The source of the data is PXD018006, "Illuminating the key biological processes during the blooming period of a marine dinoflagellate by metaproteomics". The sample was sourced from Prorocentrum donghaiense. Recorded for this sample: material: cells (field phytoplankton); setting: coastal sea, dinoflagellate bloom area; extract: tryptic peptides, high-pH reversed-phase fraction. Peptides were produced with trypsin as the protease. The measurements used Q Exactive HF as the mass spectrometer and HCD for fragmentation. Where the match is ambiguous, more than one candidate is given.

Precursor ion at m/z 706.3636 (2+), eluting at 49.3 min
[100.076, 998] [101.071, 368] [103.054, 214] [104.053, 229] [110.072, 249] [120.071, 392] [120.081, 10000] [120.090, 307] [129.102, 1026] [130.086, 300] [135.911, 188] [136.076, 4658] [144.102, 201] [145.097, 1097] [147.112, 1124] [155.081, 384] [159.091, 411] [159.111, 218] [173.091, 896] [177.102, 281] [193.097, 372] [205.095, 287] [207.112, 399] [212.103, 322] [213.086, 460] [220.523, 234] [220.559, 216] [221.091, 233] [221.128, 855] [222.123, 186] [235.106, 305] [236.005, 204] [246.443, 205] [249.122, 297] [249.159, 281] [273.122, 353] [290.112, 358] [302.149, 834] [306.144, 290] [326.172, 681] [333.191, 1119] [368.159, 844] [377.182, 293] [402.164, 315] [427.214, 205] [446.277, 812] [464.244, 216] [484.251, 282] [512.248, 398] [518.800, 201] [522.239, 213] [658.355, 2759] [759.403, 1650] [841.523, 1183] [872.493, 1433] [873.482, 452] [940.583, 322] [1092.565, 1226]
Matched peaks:
120.081,Imm-F
129.102,y1-H2O
130.086,y1-NH3
136.076,Imm-Y
145.097,a2
147.112,y1
155.081,b2-H2O
159.091,Imm-W
173.091,b2
177.102,FG-CO internal
193.097,GY-CO internal
205.095,FG internal
213.086,PD internal
221.091,GY internal
221.128,TF-CO internal
249.122,TF internal
302.149,b3-H2O
306.144,TFG internal
326.172,PDL internal
333.191,y2
368.159,FGY internal
377.182,b4
446.277,y3
512.248,PDLW internal
522.239,b5-H2O
658.355,y5
759.403,y6
872.493,y7
1092.565,y9
Possible peptides:
* ATFGYLTPDLWK: 0.99
Calculated monoisotopic mass: 1410.7184 Da
Precursor mass error: -4.0 ppm
Bond coverage: 9 of 11
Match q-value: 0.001
Neutral mass: 1410.713 Da